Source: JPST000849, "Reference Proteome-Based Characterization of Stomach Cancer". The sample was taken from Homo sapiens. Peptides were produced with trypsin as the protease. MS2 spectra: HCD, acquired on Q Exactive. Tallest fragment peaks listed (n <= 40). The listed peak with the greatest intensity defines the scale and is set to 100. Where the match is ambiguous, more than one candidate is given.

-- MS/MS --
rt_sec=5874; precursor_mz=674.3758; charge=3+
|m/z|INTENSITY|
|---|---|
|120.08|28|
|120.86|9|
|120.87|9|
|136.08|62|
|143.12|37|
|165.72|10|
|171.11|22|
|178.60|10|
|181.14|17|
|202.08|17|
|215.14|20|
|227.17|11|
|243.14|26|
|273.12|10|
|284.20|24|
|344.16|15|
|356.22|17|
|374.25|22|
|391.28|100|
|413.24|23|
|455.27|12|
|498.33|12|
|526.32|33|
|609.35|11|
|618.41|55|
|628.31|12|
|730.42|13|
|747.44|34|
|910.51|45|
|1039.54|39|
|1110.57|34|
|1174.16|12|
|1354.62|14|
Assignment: GLIEIISNAAEYENIPIR(+6)
Certainty: 99%
PTMs: a heavy SILAC label on R18
Molecular formula: C84[13C]6H147N23O29
Explained intensity: 85%
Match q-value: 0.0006
Source protein: U5 small nuclear ribonucleoprotein 200 kDa helicase (SNRNP200, O75643)
Location: 1844-1861
Measured neutral mass: 2020.106 Da
Annotated peaks: 181.14: y1; 391.28: y3; 618.41: y5; 747.44: y6; 910.51: y7; 1039.54: y8; 1110.57: y9; 171.11: b2; 284.20: b3; 413.24: b4; 526.32: b5; 374.25: y3-NH3; 730.42: y6-NH3; 143.12: a2; 498.33: a5; 202.08: int. SN; 215.14: int. IE-CO; 227.17: int. LI; 243.14: int. IE; 273.12: int. SNA; 344.16: int. SNAA; 356.22: int. LIE; 136.08: imm(Y)